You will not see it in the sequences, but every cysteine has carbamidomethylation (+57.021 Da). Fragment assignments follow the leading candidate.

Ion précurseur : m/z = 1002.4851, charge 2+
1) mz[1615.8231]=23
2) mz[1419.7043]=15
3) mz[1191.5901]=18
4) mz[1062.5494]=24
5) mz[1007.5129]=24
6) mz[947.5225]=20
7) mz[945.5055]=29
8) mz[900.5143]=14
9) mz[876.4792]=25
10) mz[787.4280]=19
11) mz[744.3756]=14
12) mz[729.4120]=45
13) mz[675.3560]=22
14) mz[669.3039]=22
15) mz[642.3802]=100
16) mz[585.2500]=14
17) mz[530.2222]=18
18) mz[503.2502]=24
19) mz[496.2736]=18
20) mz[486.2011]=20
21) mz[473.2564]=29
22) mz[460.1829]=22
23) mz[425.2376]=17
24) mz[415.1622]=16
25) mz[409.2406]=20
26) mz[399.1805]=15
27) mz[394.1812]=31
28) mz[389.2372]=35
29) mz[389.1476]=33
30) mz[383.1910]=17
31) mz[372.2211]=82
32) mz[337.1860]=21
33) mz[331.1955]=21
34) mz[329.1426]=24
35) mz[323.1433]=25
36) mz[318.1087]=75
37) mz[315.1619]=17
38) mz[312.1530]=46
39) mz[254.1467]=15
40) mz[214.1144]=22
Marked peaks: y3 (389.24) | y6 (642.38) | y7 (729.41) | y8 (876.48) | y9 (947.52) | y10 (1062.55) | y11 (1191.59) | y13 (1419.70) | y15 (1615.82) | b3 (318.11) | b4 (389.15) | b5 (486.20) | int. PVD (312.15) | int. DAPV (383.19) | int. MDAP (415.16) | int. PVDL (425.24) | int. PGVLE (496.27) | int. PVDLED (669.30)
Best match: AMDAPVDLEDAFSPGVLEK, probability 0.99
Modified residues: none
Formula: C88H138N20O31S
Monoisotopic mass: 2002.9558 Da
Mass error: -0.1 ppm
Intensity explained: 52%
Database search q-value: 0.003
From protein: Major capsid protein (gp32, A9J7B7)
Residues: 139-157
Taxon: Pseudomonas phage
Observed mass: 2002.956 Da
Specificity: one end was not made by the enzyme
Stretches of unproven order: A1-D3, D7-L8, P14-V16, L17-K19

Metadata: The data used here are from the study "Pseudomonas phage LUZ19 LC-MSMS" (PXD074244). The sample analysed here came from Pseudomonas phage LUZ19. Cleavage enzyme: trypsin. Instrument | impact II.